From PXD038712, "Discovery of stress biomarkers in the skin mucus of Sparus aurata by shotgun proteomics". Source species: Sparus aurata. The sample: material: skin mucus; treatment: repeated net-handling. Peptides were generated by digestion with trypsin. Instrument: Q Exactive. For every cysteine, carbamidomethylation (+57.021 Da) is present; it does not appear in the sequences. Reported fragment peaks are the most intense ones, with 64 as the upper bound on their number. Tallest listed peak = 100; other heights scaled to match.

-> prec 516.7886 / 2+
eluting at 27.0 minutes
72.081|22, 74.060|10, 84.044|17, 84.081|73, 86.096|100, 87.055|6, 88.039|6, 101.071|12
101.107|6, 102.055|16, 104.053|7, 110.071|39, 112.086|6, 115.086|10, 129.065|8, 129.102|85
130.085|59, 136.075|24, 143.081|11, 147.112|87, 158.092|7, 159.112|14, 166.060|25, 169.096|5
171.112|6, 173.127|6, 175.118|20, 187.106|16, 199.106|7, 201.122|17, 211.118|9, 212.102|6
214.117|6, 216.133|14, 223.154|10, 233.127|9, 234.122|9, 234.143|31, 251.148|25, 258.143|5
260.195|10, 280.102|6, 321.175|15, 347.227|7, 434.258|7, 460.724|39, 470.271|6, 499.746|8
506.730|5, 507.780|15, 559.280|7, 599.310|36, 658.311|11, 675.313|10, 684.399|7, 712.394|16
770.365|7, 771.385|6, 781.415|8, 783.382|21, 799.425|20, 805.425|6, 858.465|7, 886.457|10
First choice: ARLEELSSK
Estimated probability: 99%
Alternative assignments: none
Chemical formula: C43H77N13O16
Calculated mass: 1031.5611 Da
Share of listed intensity explained: 59%
Bond coverage: 6 of 8
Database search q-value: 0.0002
Protein: Poly [ADP-ribose] polymerase (PARP3, A0A671UE98)
Residues: 260-268
Taxon: Sparus aurata
Order not shown by the fragments: A1-R2, L3-E4
Annotation: {"imm. E-18": 84.044, "imm. K-17": 84.081, "imm. L/I": 86.096, "imm. K": 101.107, "imm. E": 102.055, "imm. R-17": 112.086, "y1-18": 129.102, "y1-17": 130.085, "y1": 147.112, "b2-17": 211.118, "y2-18": 216.133, "y2": 234.143, "y3": 321.175, "y4": 434.258, "b4": 470.271, "precursor-18^2": 507.780, "b5": 599.310, "y6-17": 675.313, "a6": 684.399, "b6": 712.394, "b7-18": 781.415, "b7": 799.425, "y7": 805.425, "a8": 858.465, "b8": 886.457}